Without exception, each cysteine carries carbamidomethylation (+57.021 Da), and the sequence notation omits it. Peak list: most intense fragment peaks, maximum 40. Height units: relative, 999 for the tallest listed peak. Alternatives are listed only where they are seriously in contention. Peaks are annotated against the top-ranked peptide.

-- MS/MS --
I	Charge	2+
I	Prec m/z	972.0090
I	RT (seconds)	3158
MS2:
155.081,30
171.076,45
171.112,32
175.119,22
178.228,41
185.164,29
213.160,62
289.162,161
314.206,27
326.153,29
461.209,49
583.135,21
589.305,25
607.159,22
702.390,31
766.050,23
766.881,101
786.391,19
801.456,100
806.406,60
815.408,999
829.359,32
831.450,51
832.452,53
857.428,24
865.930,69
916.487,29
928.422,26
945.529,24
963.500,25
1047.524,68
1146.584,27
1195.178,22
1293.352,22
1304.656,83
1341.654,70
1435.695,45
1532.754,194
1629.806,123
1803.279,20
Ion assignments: 175.119 y1+; 185.164 a2+; 213.160 b2+; 289.162 y2+; 314.206 b3+; 326.153 int PPM; 461.209 y4+; 589.305 y5+; 702.390 y6+; 766.881 y14++; 801.456 y7+; 806.406 y15-H2O++; 815.408 y15++; 865.930 y16++; 916.487 y8+; 963.500 precursor-NH3++; 1047.524 y9+; 1146.584 y10+; 1304.656 y12+; 1435.695 y13+; 1532.754 y14+; 1629.806 y15+
Assignment: VLTPPMGTVMDVLKGDNR (0.99)
Modifications: none
Molecular formula: C83H143N23O26S2
Mass error: +0.9 ppm
Backbone bonds with an ion: 14 of 17
From protein: Transforming growth factor-beta-induced protein ig-h3 (TGFBI, Q15582)
Residues: 497-514
Protein's organism: Homo sapiens
Observed mass: 1942.003 Da

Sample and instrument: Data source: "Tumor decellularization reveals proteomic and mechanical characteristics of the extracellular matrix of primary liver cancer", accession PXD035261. Organism of origin: Homo sapiens. Digested with trypsin. The peptide ions were fragmented by HCD; the mass spectrometer was Orbitrap Fusion Lumos.